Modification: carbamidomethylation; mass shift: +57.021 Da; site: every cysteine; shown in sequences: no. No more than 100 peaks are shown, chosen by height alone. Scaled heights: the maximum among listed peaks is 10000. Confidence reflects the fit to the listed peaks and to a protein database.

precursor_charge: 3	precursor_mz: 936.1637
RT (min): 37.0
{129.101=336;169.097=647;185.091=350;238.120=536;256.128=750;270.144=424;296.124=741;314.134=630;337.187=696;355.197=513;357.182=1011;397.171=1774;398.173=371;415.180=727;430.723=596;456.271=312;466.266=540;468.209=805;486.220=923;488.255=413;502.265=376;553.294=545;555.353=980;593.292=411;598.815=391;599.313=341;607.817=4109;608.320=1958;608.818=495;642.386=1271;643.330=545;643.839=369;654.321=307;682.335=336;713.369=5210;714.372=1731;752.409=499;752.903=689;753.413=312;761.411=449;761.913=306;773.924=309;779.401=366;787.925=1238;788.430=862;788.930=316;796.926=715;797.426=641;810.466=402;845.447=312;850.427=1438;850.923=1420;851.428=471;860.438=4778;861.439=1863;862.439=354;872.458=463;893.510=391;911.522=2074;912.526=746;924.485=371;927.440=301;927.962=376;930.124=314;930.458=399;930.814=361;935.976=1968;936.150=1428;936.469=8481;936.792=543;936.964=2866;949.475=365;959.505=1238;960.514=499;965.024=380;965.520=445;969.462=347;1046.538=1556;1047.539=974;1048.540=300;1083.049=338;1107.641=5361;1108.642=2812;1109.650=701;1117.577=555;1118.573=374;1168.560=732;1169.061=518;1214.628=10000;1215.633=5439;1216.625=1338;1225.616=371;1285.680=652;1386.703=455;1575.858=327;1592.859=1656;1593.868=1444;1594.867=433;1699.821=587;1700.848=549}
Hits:
1. KVEVVSPATPVPSETAPASVFPQNGAAR (very high)
Mods: none | Formula: C124H200N34O40 | Theoretical neutral mass: 2805.4661 Da | Error: +1.1 ppm | Intensity explained: 75% | Backbone bonds with an ion: 15 of 27
Matched peaks:
mz,ion
488.255,y5+
713.369,y7+
357.182,y7++
860.438,y8+
430.723,y8++
959.505,y9+
1046.538,y10+
1117.577,y11+
1214.628,y12+
607.817,y12++
1285.680,y13+
643.330,y13++
1386.703,y14+
1699.821,y17+
850.427,y17++
1083.049,y22++
1225.616,y25++
555.353,b5+
642.386,b6+
810.466,b8+
911.522,b9+
456.271,b9++
1107.641,b11+
761.411,b15++
1592.859,b16+
796.926,b16++
845.447,b17++
924.485,b19++
598.815,y12-H2O++
893.510,b9-H2O+
752.409,b15-H2O++
752.903,b15-NH3++
1575.858,b16-NH3+
787.925,b16-H2O++
872.458,b18-NH3++
965.024,b20-H2O++
169.097,internal PA
185.091,internal SP
238.120,internal SPA-H2O
256.128,internal SPA
270.144,internal PAT
296.124,internal PSE-H2O
314.134,internal PSE
355.197,internal VSPA
415.180,internal PSET
466.266,internal PATPV
486.220,internal PSETA
502.265,internal PASVF
599.313,y12-H2O++ M+1
608.320,y12++ M+1
608.818,y12++ M+2
714.372,y7+ M+1
761.913,b15++ M+1
788.430,b16-H2O++ M+1
788.930,b16-H2O++ M+2
797.426,b16++ M+1
850.923,y17++ M+1
851.428,y17++ M+2
861.439,y8+ M+1
862.439,y8+ M+2
912.526,b9+ M+1
960.514,y9+ M+1
965.520,b20-H2O++ M+1
1047.539,y10+ M+1
1048.540,y10+ M+2
1108.642,b11+ M+1
1109.650,b11+ M+2
1118.573,y11+ M+1
1215.633,y12+ M+1
1593.868,b16+ M+1
1594.867,b16+ M+2

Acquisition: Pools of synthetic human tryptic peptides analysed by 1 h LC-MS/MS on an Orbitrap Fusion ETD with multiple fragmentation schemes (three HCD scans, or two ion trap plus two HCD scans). Sample conditions: run type: standard. The data were collected using HCD fragmentation. Source: synthetic peptides.